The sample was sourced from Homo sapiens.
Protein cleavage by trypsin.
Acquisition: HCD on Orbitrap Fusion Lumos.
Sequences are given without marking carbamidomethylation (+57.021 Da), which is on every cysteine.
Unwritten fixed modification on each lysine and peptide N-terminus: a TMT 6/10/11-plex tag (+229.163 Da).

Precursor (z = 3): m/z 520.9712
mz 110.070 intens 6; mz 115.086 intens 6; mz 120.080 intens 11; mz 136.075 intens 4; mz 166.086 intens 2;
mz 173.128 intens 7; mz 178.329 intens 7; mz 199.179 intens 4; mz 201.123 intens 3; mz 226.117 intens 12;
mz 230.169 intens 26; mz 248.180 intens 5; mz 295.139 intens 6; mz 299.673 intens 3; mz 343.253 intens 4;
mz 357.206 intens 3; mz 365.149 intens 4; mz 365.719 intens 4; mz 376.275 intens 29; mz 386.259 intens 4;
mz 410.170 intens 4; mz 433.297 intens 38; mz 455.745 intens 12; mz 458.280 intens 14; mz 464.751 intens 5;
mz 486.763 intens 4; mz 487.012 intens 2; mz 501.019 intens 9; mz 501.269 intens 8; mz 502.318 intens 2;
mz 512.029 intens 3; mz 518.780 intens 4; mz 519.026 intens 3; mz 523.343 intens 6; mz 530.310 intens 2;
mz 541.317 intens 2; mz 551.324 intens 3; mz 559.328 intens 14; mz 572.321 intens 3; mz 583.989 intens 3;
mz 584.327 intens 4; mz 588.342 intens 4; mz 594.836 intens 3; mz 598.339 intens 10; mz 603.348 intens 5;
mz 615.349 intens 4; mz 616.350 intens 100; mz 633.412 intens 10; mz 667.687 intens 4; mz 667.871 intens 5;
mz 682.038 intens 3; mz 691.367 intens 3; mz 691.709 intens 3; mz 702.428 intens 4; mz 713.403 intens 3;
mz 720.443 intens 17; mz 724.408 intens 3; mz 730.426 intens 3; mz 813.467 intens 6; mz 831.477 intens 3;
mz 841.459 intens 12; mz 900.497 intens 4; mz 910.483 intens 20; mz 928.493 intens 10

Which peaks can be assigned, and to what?
376.28 (y1+); 433.30 (y2+); 633.41 (y4+); 720.44 (y5+); 343.25 (b1+); 458.28 (b2+); 559.33 (b3+); 616.35 (b4+); 713.40 (b5+); 841.46 (b6+); 928.49 (b7+); 502.32 (y3-H2O+); 702.43 (y5-H2O+); 831.48 (y6-NH3+); 541.32 (b3-H2O+); 598.34 (b4-H2O+); 910.48 (b7-H2O+); 813.47 (a6+); 900.50 (a7+); 173.13 (internal-SL-CO); 201.12 (internal-SL); 226.12 (internal-PQ); 230.17 (cleaved tag)

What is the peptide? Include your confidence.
{"LDTGPQSLSGK": 0.99}

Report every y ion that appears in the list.
y1, y2, y4 and y5.

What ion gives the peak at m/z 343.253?
m/z 343.253 is b1+: the first residue (L), charge 1+.

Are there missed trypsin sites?
None.